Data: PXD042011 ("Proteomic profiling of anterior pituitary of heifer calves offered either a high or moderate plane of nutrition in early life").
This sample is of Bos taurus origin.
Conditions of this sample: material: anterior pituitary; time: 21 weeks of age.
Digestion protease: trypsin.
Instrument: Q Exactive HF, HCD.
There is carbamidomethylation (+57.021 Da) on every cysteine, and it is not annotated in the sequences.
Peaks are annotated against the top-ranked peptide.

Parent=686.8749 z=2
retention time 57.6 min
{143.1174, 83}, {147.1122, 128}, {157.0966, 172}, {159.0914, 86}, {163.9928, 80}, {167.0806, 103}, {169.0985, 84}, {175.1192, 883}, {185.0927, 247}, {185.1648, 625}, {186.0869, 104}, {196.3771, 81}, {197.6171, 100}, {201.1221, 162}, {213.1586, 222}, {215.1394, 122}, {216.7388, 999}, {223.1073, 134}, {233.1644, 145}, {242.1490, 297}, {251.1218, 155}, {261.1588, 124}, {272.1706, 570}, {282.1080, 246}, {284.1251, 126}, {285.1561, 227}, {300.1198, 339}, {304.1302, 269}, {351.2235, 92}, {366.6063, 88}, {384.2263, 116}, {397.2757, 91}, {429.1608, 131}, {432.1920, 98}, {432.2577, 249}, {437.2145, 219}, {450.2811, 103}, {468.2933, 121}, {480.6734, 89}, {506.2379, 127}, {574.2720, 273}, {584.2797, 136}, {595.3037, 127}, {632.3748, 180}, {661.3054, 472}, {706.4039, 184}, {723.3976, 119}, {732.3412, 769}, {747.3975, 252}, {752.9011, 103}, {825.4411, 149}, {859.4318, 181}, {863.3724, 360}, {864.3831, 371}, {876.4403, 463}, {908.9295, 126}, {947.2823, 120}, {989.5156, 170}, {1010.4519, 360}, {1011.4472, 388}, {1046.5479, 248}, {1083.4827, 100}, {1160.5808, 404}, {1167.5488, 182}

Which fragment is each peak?
y1+ +R = 175.1192, y4+ +GLS = 432.2577, y6+ +SI = 632.3748, y7+ +D = 747.3975, y8+ +E = 876.4403, y9+ +L = 989.5156, y10+ +G = 1046.5479, y11+ +N = 1160.5808, b2+ +LV = 213.1586, b4+ +NG = 384.2263, y8-NH3+ = 859.4318, a2+ = 185.1648, NGL internal = 285.1561

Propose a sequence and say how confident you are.
LVNGLEDSIGLSR
Estimated confidence: 99%

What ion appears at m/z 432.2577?
The signal at m/z 432.2577 corresponds to y4+, namely the last 4 residues (GLSR), charge 1+.